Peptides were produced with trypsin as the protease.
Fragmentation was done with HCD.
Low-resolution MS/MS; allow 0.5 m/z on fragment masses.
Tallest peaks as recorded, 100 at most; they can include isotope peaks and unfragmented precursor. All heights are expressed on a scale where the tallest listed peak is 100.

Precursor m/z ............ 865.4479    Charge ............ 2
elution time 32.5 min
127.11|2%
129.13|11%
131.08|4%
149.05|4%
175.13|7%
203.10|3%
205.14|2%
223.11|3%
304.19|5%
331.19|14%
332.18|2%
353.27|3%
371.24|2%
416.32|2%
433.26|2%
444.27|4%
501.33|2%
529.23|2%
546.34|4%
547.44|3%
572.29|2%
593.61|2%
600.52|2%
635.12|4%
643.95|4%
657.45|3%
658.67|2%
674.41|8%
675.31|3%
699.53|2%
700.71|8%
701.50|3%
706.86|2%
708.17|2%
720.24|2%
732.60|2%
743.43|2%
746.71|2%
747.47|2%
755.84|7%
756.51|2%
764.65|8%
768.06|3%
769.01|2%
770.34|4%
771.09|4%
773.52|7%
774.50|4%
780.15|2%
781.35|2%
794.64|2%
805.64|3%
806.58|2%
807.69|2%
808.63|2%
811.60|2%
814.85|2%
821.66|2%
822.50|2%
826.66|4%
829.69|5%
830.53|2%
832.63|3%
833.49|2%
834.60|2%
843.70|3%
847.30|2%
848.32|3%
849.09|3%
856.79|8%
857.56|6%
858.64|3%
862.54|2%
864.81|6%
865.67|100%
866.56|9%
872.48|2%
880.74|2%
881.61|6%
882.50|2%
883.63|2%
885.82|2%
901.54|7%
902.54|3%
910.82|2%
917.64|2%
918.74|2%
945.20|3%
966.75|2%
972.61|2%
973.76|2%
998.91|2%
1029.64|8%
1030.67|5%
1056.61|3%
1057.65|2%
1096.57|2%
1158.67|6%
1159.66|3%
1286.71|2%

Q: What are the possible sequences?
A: {"AMQIQEQKVQLEER": "99%"}

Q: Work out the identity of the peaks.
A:
304.19	y2
433.26	y3
546.34	y4
674.41	y5
773.52	y6
901.54	y7
1029.64	y8
1158.67	y9
1286.71	y10
643.95	y10²⁺
700.71	y11²⁺
764.65	y12²⁺
203.10	b2
331.19	b3
444.27	b4
572.29	b5
1056.61	b9
416.32	a4
856.79	prec-H2O²⁺
675.31	y5 iso1
774.50	y6 iso1
902.54	y7 iso1
1030.67	y8 iso1
1057.65	b9 iso1
1159.66	y9 iso1

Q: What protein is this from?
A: Structural maintenance of chromosomes protein 4 (SMC4, Q9NTJ3), residues 790 to 803.

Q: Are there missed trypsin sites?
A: The peptide has 1, after K8.

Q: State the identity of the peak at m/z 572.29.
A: mz=572.29; ion=b5; description=the first 5 residues (AMQIQ), charge 1+

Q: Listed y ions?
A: y2, y3, y4, y5, y6, y7, y8, y9, y10, y11 and y12.